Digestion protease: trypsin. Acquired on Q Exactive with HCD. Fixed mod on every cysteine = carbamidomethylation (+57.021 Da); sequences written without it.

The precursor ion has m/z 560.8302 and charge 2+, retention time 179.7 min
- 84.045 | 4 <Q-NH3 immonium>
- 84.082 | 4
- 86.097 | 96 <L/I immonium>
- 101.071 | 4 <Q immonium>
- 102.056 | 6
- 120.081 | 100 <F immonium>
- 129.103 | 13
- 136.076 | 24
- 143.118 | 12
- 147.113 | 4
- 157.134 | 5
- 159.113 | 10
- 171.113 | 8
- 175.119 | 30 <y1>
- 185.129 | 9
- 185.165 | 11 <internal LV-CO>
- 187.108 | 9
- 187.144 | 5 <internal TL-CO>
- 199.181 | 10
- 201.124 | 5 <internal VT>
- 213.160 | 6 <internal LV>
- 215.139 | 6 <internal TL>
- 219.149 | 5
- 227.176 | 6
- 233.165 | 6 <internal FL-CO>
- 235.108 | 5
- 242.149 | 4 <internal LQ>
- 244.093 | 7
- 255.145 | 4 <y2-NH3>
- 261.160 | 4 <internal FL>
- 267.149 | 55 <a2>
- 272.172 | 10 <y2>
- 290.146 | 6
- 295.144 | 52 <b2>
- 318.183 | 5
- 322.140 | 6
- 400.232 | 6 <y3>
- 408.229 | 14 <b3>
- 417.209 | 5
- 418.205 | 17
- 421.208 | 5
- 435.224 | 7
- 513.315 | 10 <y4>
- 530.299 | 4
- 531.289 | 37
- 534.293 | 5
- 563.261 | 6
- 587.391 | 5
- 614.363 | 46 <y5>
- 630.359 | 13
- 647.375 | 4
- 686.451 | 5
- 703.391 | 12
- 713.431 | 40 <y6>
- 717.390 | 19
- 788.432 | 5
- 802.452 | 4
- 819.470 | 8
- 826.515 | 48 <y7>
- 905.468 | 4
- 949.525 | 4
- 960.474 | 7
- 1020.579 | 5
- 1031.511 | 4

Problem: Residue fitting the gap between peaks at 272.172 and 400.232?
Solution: The gap is 128.060, which matches glutamine (Q), residue mass 128.059.

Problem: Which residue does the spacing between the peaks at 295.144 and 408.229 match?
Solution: The residue mass of leucine or isoleucine (L/I) is 113.084, which matches the gap of 113.085.

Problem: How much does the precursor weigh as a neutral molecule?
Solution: (m/z − 1.00728) × 2 = 1119.646 Da.

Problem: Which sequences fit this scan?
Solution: FFLVTLQPR
Match confidence: 99%
Lower-ranked matches: none